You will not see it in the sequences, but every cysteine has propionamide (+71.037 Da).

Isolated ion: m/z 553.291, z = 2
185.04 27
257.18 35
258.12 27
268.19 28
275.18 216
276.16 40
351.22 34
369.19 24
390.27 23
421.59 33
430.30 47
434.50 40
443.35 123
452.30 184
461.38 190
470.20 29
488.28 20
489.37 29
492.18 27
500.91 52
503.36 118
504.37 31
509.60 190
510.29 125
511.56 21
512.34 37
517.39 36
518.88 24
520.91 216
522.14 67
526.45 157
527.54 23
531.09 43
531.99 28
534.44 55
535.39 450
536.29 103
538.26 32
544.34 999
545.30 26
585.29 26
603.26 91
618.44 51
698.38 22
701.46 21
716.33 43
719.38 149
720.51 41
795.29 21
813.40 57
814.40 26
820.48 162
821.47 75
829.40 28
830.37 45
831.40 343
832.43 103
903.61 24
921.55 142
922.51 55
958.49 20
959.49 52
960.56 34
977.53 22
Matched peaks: [(185.04, "b2"), (257.18, "y2-H2O"), (268.19, "b3-H2O"), (275.18, "y2"), (369.19, "b4-H2O"), (390.27, "y3"), (452.30, "y8-H2O^2"), (461.38, "y8^2"), (470.20, "b5-H2O"), (488.28, "b5"), (503.36, "y4"), (504.37, "y4 13C"), (544.34, "precursor-H2O^2"), (585.29, "b6-H2O"), (603.26, "b6"), (618.44, "y5"), (698.38, "b7-H2O"), (701.46, "y6-H2O"), (716.33, "b7"), (719.38, "y6"), (720.51, "y6 13C"), (813.40, "b8-H2O"), (814.40, "b8-H2O 13C"), (820.48, "y7"), (821.47, "y7 13C"), (831.40, "b8"), (832.43, "b8 13C"), (921.55, "y8"), (922.51, "y8 13C"), (959.49, "b9"), (960.56, "b9 13C")]
Peptide: SPTTTDIDKK
Confidence: high
PTMs: none
Molecular formula: C46H80N12O19
Calculated mass: 1104.5663 Da
Bond coverage: 8 of 9
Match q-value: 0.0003
Protein's organism: Clostridioides difficile
Observed mass: 1104.567 Da

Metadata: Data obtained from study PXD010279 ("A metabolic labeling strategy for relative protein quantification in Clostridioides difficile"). Sample from Clostridioides difficile 630. The sample: strain: 630Δerm; material: cells; extract: cytosolic protein fraction; medium: brain heart infusion (BHI) complex medium; time: late exponential phase; internal standard: 15N-labelled cells grown on 15N-CDCM. The digestion used trypsin. Spectra were acquired by CID fragmentation; the instrument was LTQ Orbitrap Velos. Fragment tolerance: 0.5 m/z.